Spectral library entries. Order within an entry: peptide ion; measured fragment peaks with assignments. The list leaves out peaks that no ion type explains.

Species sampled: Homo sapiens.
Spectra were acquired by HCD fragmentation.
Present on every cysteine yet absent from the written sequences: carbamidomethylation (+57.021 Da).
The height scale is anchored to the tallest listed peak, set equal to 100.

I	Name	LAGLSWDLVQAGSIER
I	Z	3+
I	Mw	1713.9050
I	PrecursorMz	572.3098
(157.134) 17 "a2"
(159.092) 7 "imm. W"
(175.119) 24 "y1"
(185.129) 16 "b2"
(201.124) 5 "int LS"
(228.134) 8 "int VQ"
(242.150) 17 "b3"
(304.162) 14 "y2"
(327.239) 10 "a4"
(355.234) 6 "b4"
(371.696) 34 "y7-H2O++"
(389.146) 12 "int SWD"
(417.246) 13 "y3"
(502.229) 8 "int LSWD"
(504.279) 17 "y4"
(561.299) 94 "y5"
(632.336) 98 "y6"
(725.363) 18 "b7-H2O"
(742.385) 9 "y7-H2O"
(743.372) 73 "b7"
(760.396) 100 "y7"
(828.461) 6 "a8"
(838.448) 13 "b8-H2O"
(856.455) 19 "b8"
(859.462) 19 "y8"
(955.520) 6 "b9"
(972.548) 5 "y9"
(1087.572) 7 "y10"
Probability: 0.99

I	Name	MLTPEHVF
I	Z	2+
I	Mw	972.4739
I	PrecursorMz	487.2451
(110.072) 17 "imm. H"
(120.081) 17 "imm. F"
(166.086) 6 "y1"
(215.139) 7 "int LT"
(217.137) 100 "a2"
(237.136) 8 "int HV"
(245.132) 30 "b2"
(346.181) 18 "b3"
(364.162) 8 "int PEH"
(402.214) 14 "y3"
(463.231) 17 "int PEHV"
(465.210) 7 "int TPEH"
(531.259) 5 "y4"
(610.297) 3 "y5-H2O"
(628.311) 34 "y5"
(691.324) 6 "b6-H2O"
(729.358) 45 "y6"
(824.430) 5 "y7-H2O"
Probability: 0.99